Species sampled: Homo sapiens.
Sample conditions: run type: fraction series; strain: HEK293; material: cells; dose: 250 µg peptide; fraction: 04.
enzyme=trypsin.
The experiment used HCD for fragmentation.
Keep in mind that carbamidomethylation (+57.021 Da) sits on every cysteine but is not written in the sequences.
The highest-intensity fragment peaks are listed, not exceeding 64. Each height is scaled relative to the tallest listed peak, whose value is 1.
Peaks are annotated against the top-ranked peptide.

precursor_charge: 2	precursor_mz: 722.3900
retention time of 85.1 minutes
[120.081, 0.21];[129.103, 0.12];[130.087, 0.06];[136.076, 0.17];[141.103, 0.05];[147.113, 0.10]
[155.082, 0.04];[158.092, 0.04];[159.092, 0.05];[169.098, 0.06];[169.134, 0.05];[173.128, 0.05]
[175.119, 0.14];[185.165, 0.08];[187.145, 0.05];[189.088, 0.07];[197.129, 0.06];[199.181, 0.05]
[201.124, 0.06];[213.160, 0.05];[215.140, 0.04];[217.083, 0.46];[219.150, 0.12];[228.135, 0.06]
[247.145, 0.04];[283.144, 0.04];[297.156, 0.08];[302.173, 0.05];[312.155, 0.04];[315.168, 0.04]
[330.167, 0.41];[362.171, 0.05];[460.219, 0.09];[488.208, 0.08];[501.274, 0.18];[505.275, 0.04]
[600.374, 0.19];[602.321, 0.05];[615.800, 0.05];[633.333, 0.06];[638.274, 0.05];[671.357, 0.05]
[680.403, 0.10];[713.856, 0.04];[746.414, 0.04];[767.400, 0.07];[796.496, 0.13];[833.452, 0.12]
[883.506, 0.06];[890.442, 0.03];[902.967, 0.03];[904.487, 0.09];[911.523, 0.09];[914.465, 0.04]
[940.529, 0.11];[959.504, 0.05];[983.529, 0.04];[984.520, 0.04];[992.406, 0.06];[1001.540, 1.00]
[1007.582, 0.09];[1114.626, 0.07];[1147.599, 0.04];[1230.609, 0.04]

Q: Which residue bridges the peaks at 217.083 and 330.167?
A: The match is leucine or isoleucine (L/I): gap 113.084, residue mass 113.084.

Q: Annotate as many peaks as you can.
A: 141.103 -> internal PA-CO; 158.092 -> y1-NH3; 169.098 -> internal PA; 173.128 -> internal SL-CO; 175.119 -> y1; 189.088 -> a2; 201.124 -> internal SL; 217.083 -> b2; 302.173 -> a3; 312.155 -> b3-H2O; 330.167 -> b3; 501.274 -> y10^2; 505.275 -> y5; 633.333 -> y6; 746.414 -> y7; 833.452 -> y8; 904.487 -> y9; 983.529 -> y10-H2O; 984.520 -> y10-NH3; 1001.540 -> y10; 1114.626 -> y11

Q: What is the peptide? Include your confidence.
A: {"SEILPASLQSATAR": "confident, 99%"}

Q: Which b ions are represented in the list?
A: b2 and b3.

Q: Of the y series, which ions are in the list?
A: y1, y5, y6, y7, y8, y9, y10 and y11.